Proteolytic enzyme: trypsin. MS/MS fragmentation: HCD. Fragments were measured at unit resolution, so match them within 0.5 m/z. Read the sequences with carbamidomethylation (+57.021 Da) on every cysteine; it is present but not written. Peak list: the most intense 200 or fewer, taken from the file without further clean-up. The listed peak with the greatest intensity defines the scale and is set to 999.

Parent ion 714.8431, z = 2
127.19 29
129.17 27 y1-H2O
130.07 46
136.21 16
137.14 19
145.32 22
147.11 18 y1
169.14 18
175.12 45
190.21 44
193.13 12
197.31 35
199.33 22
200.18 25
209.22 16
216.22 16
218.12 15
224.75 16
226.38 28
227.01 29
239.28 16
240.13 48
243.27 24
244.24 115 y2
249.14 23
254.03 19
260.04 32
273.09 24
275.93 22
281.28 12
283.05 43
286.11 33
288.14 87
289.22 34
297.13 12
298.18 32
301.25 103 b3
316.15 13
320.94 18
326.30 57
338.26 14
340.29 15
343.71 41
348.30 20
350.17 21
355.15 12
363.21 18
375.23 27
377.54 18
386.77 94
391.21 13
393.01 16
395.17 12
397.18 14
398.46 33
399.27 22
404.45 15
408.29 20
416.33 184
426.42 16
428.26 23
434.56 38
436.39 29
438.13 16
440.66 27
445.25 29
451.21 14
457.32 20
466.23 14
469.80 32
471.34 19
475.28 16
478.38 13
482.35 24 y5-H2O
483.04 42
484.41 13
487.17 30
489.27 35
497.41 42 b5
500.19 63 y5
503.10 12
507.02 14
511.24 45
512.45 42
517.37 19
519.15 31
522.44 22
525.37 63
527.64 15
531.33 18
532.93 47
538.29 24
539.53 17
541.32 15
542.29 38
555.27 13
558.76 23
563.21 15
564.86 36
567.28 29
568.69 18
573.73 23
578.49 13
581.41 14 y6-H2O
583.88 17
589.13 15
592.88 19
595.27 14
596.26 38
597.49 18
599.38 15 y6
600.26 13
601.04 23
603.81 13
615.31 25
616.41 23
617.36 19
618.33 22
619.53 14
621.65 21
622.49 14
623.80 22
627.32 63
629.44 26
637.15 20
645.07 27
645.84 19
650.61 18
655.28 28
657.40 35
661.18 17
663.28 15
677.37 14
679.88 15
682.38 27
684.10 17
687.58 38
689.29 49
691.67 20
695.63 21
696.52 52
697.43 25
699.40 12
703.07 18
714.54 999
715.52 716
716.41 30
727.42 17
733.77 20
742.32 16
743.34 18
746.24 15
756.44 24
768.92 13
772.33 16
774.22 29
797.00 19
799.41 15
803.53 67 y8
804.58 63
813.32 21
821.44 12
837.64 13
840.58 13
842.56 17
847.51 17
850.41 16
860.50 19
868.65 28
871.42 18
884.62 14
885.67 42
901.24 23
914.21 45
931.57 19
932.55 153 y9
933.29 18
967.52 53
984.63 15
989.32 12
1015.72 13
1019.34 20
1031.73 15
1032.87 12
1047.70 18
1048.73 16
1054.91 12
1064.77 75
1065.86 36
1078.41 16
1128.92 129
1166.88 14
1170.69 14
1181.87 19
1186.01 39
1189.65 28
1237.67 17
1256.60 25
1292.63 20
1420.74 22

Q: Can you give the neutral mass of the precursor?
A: Subtract 1.00728 from the m/z and multiply the result by 2: 1427.672 Da.

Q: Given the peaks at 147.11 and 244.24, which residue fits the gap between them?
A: Between the peaks lies a gap of 97.13, matching proline (P), for which the residue mass is 97.05.

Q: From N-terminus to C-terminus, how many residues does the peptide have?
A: Peptide length = 14 residues.

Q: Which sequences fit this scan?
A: DGQPVEGM[Oxidation]VGAQPK
ID confidence: confident

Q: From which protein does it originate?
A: Thioredoxin (DR_0944, Q9RVS8), residues 112 to 125.

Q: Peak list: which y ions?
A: y1, y2, y5, y6, y8 and y9.

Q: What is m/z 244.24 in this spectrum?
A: The m/z 244.24 peak is y2, meaning the last 2 residues (PK), charge 1+.

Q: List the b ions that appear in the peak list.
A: b3 and b5.